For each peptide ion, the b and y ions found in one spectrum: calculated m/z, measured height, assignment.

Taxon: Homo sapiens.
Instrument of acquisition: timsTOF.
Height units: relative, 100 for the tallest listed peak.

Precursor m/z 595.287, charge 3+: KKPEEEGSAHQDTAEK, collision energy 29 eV
347.193 39 y3
448.240 45 y4
522.241 60 y10++
563.267 41 y5
611.297 77 b11++
651.284 59 y12++
754.852 35 b14++
764.332 100 y14++
819.374 66 b15++
828.379 23 y15++
828.385 50 y7
986.454 21 y9
1172.518 22 y11

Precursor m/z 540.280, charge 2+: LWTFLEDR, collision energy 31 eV
290.146 47 y2
401.218 37 b3
419.188 12 y3
532.273 55 y4
679.341 38 y5
780.389 100 y6
966.468 32 y7

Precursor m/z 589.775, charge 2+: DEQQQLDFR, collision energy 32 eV
245.077 37 b2
322.187 32 y2
373.135 50 b3
437.214 27 y3
501.194 39 b4
550.298 30 y4
629.253 30 b5
678.357 100 y5
806.416 39 y6
934.474 27 y7

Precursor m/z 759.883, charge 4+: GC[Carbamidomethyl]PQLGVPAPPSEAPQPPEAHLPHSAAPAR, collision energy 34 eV
556.255 19 b5
572.315 92 y6
613.276 60 b6
677.355 100 y13++
709.374 47 y7
712.345 38 b7
725.881 60 y14++
806.427 51 y8
838.437 49 y16++
873.955 43 y17++
880.435 63 b9
919.511 83 y9
977.487 54 b10
1030.519 57 y20++
1079.045 30 y21++

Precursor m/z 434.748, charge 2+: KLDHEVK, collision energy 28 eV
246.181 13 y2
357.213 100 b3
375.224 70 y3
494.272 70 b4
512.283 95 y4
623.315 86 b5
627.310 44 y5
722.383 69 b6
740.394 41 y6

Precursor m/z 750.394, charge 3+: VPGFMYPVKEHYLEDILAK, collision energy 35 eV
444.318 37 y4
532.259 36 b5
615.822 55 y10++
688.388 45 y6
695.322 8 b6
724.855 100 b12++
777.930 77 y13++
792.375 50 b7
801.472 8 y7
903.432 63 b15++
959.974 8 b16++
964.535 36 y8
998.516 36 y16++
1016.516 98 b17++
1027.027 52 y17++
1075.553 57 y18++